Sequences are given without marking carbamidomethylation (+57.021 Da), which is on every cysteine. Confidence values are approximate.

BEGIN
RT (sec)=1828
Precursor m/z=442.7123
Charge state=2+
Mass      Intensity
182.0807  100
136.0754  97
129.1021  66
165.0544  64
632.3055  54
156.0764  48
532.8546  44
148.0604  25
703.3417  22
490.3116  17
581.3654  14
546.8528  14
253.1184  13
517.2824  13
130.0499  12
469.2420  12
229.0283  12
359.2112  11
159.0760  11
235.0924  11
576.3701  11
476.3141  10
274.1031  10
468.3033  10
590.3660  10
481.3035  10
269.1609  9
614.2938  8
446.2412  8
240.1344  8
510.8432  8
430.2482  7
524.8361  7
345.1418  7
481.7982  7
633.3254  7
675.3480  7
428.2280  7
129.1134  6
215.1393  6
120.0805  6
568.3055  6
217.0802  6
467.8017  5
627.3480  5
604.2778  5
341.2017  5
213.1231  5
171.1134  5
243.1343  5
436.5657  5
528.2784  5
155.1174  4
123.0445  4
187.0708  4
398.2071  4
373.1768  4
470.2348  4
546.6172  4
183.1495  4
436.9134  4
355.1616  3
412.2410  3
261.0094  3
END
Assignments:
m/z 136.0754: Y immonium
m/z 182.0807: y1
m/z 253.1184: y2
m/z 274.1031: internal SAD
m/z 341.2017: b3-H2O
m/z 345.1418: internal SADA
m/z 359.2112: b3
m/z 428.2280: b4-H2O
m/z 446.2412: b4
m/z 517.2824: b5
m/z 614.2938: b6-H2O
m/z 632.3055: b6
m/z 675.3480: a7
m/z 703.3417: b7
Sequence: KMVSADAY, near certain
Precursor error: -1.0 ppm
Matched intensity: 39%
Bond coverage: 5 of 7
Protein: 2',3'-cyclic-nucleotide 3'-phosphodiesterase (CNP, P09543)
Taxon: Homo sapiens
Neutral mass: 883.410 Da
Order not shown by the fragments: K1-V3

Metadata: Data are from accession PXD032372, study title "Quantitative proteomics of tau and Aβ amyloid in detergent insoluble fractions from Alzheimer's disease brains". Sample organism: Homo sapiens. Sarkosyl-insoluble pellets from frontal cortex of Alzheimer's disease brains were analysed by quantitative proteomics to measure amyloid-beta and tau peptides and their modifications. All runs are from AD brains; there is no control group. Sample details: material: frontal cortex; clinical group: Alzheimer's disease. Digestion protease: Lys-N. The peptide ions were fragmented by HCD; the mass spectrometer was Orbitrap Eclipse.